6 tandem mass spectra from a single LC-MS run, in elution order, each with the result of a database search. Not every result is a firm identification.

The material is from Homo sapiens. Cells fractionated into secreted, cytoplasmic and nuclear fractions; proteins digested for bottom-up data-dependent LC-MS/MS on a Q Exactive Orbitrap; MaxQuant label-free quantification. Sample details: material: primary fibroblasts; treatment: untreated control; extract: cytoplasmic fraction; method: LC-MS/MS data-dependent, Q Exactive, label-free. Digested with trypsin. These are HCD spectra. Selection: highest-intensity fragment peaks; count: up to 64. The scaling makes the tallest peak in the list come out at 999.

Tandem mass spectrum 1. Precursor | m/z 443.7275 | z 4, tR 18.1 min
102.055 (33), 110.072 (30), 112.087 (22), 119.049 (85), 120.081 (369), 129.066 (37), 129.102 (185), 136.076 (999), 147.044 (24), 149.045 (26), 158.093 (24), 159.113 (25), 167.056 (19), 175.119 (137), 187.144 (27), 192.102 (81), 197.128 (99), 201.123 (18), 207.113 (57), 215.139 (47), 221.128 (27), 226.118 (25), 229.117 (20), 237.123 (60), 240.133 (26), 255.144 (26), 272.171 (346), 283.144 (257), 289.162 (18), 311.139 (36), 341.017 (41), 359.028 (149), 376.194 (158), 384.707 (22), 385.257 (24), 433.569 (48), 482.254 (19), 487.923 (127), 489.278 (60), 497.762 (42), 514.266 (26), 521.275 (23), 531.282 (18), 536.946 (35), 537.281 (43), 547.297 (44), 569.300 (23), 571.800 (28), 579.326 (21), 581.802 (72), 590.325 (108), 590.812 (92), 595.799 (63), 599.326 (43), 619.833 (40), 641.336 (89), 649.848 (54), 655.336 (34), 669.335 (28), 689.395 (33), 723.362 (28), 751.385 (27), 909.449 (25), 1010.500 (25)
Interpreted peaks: 175.119 y1 +R; 272.171 y2 +P; 384.707 y7++; 599.326 y11++; 649.848 y12++ +T; 433.569 y12+++; 487.923 y13+++ +Y; 536.946 y14+++ +F; 311.139 b2 +YF; 158.093 y1-NH3; 255.144 y2-NH3; 751.385 y7-NH3; 376.194 y7-NH3++; 497.762 y9-NH3++; 547.297 y10-NH3++; 590.325 y11-H2O++; 590.812 y11-NH3++; 641.336 y12-NH3++; 283.144 a2; 102.055 imm(E); 112.087 imm(R-NH3); 120.081 imm(F); 136.076 imm(Y); 537.281 y14+++ isotope
Matches:
#1 YFYTSVSRPGRGEPR - 99%

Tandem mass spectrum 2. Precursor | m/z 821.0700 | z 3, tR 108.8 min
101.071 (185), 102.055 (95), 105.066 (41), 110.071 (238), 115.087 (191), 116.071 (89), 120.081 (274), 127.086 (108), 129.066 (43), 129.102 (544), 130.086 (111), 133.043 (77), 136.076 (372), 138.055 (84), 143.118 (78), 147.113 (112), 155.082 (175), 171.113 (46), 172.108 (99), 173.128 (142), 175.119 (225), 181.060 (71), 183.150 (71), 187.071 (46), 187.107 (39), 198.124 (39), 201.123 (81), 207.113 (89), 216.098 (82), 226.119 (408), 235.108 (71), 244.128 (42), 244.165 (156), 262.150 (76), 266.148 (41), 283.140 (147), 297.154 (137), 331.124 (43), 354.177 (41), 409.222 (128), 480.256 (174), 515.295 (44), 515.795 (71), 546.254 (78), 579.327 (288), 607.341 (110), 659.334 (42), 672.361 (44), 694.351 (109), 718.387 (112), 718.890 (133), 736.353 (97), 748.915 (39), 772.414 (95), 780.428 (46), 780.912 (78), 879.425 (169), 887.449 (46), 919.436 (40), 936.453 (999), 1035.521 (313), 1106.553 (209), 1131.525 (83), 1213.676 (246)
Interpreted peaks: 175.119 y1 +R; 262.150 y2 +S; 409.222 y3 +F; 480.256 y4 +A; 579.327 y5 +V; 694.351 y6 +D; 879.425 y8 +GQ; 936.453 y9 +G; 1035.521 y10 +V; 1106.553 y11 +A; 216.098 b2 +SQ; 331.124 b3 +D; 546.254 b5 +KS; 659.334 b6 +L; 772.414 b7 +L; 887.449 b8 +D; 919.436 y9-NH3; 283.140 internal-GPQ; 297.154 internal-PQA; 354.177 internal-GPQA; 101.071 imm(Q); 102.055 imm(E); 120.081 imm(F)
Matches:
#1 SQDKSLLDGEGPQAVGGQDVAFSR - 99%

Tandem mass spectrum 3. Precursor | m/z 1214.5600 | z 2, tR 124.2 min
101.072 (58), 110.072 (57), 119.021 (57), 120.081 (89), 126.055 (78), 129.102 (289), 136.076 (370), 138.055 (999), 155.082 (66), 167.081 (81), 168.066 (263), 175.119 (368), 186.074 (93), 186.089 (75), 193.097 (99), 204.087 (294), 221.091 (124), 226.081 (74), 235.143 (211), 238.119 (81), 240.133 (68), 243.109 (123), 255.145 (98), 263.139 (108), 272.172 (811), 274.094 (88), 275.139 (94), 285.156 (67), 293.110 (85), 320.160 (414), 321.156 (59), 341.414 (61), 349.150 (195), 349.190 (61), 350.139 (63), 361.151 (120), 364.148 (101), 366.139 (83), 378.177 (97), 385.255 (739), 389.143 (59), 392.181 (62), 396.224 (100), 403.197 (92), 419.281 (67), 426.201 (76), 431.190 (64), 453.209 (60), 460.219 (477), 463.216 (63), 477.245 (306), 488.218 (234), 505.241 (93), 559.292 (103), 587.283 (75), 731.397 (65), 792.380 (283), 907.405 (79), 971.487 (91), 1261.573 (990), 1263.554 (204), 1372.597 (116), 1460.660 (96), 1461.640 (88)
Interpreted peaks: 175.119 y1 +R; 272.172 y2 +P; 385.255 y3 +I; 792.380 y6 +EYD; 907.405 y7 +D; 1261.573 y10 +PEQ; 1460.660 y12 +AQ; 285.156 b3 +VGQ; 505.241 b5 +GY; 255.145 y2-NH3; 1372.597 y11-NH3; 488.218 b5-NH3; 587.283 b6-NH3; 129.102 a2; 477.245 a5; 186.089 internal-GQ; 193.097 internal-GY-CO; 221.091 internal-GY; 235.143 internal-YV-CO; 243.109 internal-GQG; 263.139 internal-YV; 293.110 internal-YE; 320.160 internal-GYV; 349.150 internal-QGY; 364.148 internal-YEA; 392.181 internal-VYE; 426.201 internal-YVY; 463.216 internal-VYEA; 101.072 imm(Q); 136.076 imm(Y)
Matches:
#1 VGQGYVYEAAQPEQDEYDIPR via the M+1 peak - 90%

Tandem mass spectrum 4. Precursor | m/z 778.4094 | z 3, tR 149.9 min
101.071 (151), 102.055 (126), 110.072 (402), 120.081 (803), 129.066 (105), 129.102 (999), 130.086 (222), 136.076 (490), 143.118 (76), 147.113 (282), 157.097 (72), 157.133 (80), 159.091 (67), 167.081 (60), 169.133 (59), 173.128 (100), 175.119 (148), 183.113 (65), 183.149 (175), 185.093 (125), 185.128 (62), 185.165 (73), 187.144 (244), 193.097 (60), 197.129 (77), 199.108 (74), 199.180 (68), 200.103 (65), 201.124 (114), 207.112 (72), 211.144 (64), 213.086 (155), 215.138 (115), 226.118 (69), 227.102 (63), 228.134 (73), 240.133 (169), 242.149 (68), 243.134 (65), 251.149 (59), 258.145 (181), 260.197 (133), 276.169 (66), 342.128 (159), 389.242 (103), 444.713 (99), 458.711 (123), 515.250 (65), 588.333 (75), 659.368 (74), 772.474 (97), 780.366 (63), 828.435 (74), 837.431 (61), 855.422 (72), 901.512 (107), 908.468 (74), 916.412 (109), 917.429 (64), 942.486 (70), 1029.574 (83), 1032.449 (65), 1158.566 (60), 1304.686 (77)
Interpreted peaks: 147.113 y1 +K; 389.242 y3 +LE; 588.333 y5 +AQ; 659.368 y6 +A; 901.512 y8 +EL; 1029.574 y9 +K; 942.486 y16++; 916.412 b8; 458.711 b8++; 515.250 b9++ +L; 129.102 y1-H2O; 130.086 y1-NH3; 258.145 y2-H2O; 1158.566 b10-H2O; 101.071 imm(Q); 102.055 imm(E); 110.072 imm(H); 120.081 imm(F)
Matches:
#1 SSFKDVDHLFQKELAAQLEK - 90%

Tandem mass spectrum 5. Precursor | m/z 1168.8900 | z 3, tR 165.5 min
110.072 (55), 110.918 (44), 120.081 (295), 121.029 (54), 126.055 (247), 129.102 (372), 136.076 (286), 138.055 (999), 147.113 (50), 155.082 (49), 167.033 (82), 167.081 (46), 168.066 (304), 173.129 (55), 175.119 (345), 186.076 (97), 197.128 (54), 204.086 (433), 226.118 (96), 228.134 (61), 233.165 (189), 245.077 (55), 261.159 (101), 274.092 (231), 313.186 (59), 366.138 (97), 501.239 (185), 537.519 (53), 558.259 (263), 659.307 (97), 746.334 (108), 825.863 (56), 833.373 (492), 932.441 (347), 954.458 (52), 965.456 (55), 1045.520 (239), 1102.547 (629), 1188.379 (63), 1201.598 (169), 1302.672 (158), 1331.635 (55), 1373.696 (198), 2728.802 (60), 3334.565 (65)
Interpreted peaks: 175.119 y1 +R; 501.239 y5; 558.259 y6 +G; 659.307 y7 +T; 746.334 y8 +S; 833.373 y9 +S; 932.441 y10 +V; 1045.520 y11 +L; 1102.547 y12 +G; 1201.598 y13 +V; 1302.672 y14 +T; 1373.696 y15 +A; 261.159 b2 +LF; 233.165 a2; 155.082 internal-GP; 228.134 internal-GVA; 245.077 internal-ED; 120.081 imm(F); 136.076 imm(Y)
Matches:
#1 LFYEDGSGEKSFVASNDEGVATVGLVSSTGPGGDR - 90%

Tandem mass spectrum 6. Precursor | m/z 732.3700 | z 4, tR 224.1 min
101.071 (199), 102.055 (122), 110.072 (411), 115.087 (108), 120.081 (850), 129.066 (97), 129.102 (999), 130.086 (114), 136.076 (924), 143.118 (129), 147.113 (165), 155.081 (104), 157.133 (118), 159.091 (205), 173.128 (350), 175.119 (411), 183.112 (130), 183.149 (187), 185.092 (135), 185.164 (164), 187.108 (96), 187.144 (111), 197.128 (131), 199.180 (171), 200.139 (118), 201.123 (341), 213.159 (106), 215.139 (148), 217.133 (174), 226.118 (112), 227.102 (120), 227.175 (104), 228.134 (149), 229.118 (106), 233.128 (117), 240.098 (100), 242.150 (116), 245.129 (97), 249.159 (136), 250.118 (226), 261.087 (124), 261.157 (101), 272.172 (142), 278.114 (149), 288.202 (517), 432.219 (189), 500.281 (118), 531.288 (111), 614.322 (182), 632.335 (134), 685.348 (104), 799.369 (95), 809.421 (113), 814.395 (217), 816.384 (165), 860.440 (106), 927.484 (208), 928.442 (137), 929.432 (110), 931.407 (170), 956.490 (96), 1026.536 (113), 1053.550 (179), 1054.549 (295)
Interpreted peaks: 175.119 y1 +R; 288.202 y2 +L; 500.281 y4 +PD; 614.322 y5 +N; 816.384 y7 +SD; 931.407 y8 +D; 685.348 b6; 814.395 b7 +E; 927.484 b8 +L; 1026.536 b9 +V; 799.369 y7-NH3; 101.071 imm(Q); 102.055 imm(E)
Matches:
#1 KPTETQELVQQ[Deamidated]VLSLATQDSDNPDLR - 35%
#2 KPTETQELVQ[Deamidated]QVLSLATQDSDNPDLR - 30%
#3 KPTETQELVQQVLSLATQ[Deamidated]DSDNPDLR - 20%
#4 KPTETQELVQQVLSLATQDSDNPDLR via the M+1 peak - 5%